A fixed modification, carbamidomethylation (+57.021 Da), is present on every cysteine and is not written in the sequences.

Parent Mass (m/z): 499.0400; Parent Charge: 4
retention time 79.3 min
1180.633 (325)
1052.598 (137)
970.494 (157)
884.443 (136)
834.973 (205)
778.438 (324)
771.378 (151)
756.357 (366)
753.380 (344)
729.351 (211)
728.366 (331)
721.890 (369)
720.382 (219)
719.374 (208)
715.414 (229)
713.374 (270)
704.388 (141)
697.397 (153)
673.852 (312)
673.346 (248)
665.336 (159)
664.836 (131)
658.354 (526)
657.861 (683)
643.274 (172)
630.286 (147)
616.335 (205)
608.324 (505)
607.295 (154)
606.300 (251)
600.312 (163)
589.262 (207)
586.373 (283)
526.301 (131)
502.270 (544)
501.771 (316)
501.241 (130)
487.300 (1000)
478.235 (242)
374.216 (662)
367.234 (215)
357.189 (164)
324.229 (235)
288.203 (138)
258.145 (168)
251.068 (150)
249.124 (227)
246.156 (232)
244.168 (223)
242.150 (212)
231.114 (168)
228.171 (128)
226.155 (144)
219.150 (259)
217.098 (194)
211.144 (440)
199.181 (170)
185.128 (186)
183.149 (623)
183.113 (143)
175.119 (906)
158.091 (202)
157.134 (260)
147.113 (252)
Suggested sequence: VKPLLQVTRQDEVLQAR (prob. 90%)
Molecular formula: C87H153N27O26
Monoisotopic mass: 1992.1480 Da
Error: -8.6 ppm
Cleavages seen: 12 of 16
Species: Homo sapiens
Neutral mass: 1992.131 Da
Order not fixed by the main ion series: V1-K2, T8-D11
Peak identities:
175.12 y1
246.16 y2
374.22 y3
487.30 y4
586.37 y5
715.41 y6
608.32 y10(2+)
657.86 y11(2+)
721.89 y12(2+)
778.44 y13(2+)
834.97 y14(2+)
228.17 b2
158.09 y1-NH3
357.19 y3-NH3
697.40 y6-H2O
713.37 y12-NH3(2+)
211.14 b2-NH3
324.23 internal PLL
501.24 internal TRQD

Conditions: The sample is from Homo sapiens. Experimental condition: material: colon mucosa biopsy (sigmoid); clinical group: ulcerative colitis (non-inflamed tissue); method: nanoLC C18, Q Exactive Plus, positive DDA, label-free. Peptides were produced with trypsin as the protease. Method used for fragmentation: HCD.